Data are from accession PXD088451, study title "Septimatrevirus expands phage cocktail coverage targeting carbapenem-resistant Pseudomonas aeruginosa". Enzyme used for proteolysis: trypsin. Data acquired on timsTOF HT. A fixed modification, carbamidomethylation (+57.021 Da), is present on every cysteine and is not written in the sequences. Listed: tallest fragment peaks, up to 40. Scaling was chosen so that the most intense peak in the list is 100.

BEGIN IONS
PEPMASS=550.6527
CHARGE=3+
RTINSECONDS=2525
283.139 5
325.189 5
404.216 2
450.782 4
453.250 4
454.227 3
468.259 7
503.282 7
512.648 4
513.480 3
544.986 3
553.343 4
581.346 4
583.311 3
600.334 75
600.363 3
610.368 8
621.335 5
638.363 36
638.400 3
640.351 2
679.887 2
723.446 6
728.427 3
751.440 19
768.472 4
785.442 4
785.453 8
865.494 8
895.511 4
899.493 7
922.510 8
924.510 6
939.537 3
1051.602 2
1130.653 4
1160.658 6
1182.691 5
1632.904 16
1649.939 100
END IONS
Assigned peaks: {"404.216": "y3", "503.282": "y4", "600.334": "y5", "728.427": "y6", "785.453": "y7", "899.493": "y8", "1182.691": "y11", "468.259": "b4", "581.346": "b5", "638.363": "b6", "751.440": "b7", "865.494": "b8", "922.510": "b9", "583.311": "y5-NH3", "1051.602": "y10-H2O", "621.335": "b6-NH3", "453.250": "b9-NH3²⁺", "1130.653": "b11-NH3", "553.343": "a5", "610.368": "a6", "1649.939": "parent", "325.189": "int PVQ", "454.227": "int PVQE"}
Candidate sequences:
1) DRPVLGLNGKPVQEK [99%]
Precursor error: +6.2 ppm
Intensity explained: 80%
Bonds covered: 9 of 14
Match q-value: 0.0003
Measured neutral mass: 1648.936 Da
Order not fixed by the main ion series: D1-V4, Q13-K15